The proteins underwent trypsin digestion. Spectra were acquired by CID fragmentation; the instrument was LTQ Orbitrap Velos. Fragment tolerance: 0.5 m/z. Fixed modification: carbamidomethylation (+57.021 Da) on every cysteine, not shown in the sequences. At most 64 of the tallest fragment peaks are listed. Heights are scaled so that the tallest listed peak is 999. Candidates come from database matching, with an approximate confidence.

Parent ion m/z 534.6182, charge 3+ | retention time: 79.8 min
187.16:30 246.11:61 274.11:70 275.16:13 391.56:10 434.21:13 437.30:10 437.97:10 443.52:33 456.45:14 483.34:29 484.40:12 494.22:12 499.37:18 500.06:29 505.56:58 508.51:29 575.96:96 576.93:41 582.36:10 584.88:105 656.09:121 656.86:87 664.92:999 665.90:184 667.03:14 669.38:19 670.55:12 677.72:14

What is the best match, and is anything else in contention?
1. SWCQEELSVAVK[Label:2H(4)]R[Label:13C(6)] (confident)

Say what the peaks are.
664.92: y11++, 656.09: y11-H2O++, 584.88: y10++, 575.96: y10-H2O++, 274.11: b2+, 246.11: a2+, 483.34: y4+, 484.40: y4+ 13C